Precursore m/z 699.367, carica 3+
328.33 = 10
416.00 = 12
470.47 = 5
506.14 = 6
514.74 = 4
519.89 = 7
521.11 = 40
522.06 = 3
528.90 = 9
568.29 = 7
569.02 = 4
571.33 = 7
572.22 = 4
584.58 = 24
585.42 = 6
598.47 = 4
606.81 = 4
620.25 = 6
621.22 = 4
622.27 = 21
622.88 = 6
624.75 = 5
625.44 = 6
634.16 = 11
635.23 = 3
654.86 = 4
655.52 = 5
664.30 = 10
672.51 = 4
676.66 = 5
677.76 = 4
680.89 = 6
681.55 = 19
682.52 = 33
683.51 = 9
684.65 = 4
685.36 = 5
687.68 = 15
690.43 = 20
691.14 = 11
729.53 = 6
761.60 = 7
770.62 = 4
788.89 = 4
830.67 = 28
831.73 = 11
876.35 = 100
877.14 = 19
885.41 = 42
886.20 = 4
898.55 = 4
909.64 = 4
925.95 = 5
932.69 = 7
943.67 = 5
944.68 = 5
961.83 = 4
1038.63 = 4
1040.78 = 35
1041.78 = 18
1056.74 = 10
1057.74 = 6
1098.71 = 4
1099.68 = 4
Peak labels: 830.67 [y7], 416.00 [y7(2+)], 943.67 [y8 +L], 1040.78 [y9 +P], 521.11 [y9(2+)], 664.30 [y12(2+) +QGT], 885.41 [y16(2+)], 328.33 [b3 +VDI], 770.62 [b7], 898.55 [b8 +Q], 1056.74 [b10 +GT], 528.90 [b10(2+)], 634.16 [b12(2+) +PL], 682.52 [b13(2+) +P], 690.43 [y13-H2O(2+)], 876.35 [y16-H2O(2+)], 681.55 [b6-H2O], 831.73 [y7 iso1], 1041.78 [y9 iso1], 1057.74 [b10 iso1]
Assignment: VDIPC(+57.02)NAQGTPLPVITWSK (99%)
Matched intensity: 60% | Protein match: Hemicentin-1 (HMCN1, Q96RW7) | Residues: 1188-1206 | Species: Homo sapiens | Neutral mass: 2095.079 Da

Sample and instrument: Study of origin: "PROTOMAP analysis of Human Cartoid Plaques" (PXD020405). Sample: Homo sapiens. Recorded for this sample: material: carotid atherosclerotic plaque tissue; clinical group: carotid atherosclerosis; method: SDS-PAGE in-gel tryptic digest, label-free LC-MS/MS; fraction: gel band 1. The proteins underwent trypsin digestion. Which fragmentation method? CID. Low-resolution MS/MS; allow 0.5 m/z on fragment masses.